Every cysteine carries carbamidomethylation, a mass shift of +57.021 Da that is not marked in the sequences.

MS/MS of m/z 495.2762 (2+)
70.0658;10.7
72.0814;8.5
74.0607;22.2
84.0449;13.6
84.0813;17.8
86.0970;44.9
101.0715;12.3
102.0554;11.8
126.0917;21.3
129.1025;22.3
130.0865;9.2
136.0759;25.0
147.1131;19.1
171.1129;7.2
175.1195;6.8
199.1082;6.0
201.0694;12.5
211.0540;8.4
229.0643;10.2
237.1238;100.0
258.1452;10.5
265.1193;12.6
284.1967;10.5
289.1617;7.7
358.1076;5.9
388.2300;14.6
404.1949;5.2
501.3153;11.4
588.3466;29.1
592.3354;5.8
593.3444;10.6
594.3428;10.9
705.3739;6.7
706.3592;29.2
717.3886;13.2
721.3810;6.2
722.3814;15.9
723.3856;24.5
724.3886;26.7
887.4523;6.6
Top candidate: LK[Acetyl]CASLQK (confidence 20%); else [Acetyl]-LKCASLQK (confidence 15%); else another sequence or form (confidence 65%)
Localization is not certain.
Observed mass: 988.538 Da
Fragment assignments (top candidate):
70.0658;10.7 <none>
72.0814;8.5 <none>
74.0607;22.2 <none>
84.0449;13.6 <Imm-Q-NH3>
84.0813;17.8 <Imm-K-NH3>
86.0970;44.9 <Imm-L/I>
101.0715;12.3 <Imm-Q>
102.0554;11.8 <none>
126.0917;21.3 <Imm-K(ac)-NH3>
129.1025;22.3 <y1-H2O>
130.0865;9.2 <y1-NH3>
136.0759;25.0 <none>
147.1131;19.1 <y1>
171.1129;7.2 <none>
175.1195;6.8 <none>
199.1082;6.0 <none>
201.0694;12.5 <none>
211.0540;8.4 <none>
229.0643;10.2 <none>
237.1238;100.0 <none>
258.1452;10.5 <y2-NH3>
265.1193;12.6 <none>
284.1967;10.5 <b2>
289.1617;7.7 <none>
358.1076;5.9 <none>
388.2300;14.6 <none>
404.1949;5.2 <none>
501.3153;11.4 <none>
588.3466;29.1 <none>
592.3354;5.8 <none>
593.3444;10.6 <none>
594.3428;10.9 <none>
705.3739;6.7 <none>
706.3592;29.2 <y6>
717.3886;13.2 <none>
721.3810;6.2 <none>
722.3814;15.9 <none>
723.3856;24.5 <none>
724.3886;26.7 <none>
887.4523;6.6 <none>

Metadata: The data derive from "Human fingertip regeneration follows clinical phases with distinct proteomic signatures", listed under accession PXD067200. Sample species: Homo sapiens. Sample details: material: wound fluid; clinical group: fingertip amputation wound; treatment: silicone finger cap. The peptides result from digestion with trypsin. Tandem mass spectra were obtained on Q Exactive HF.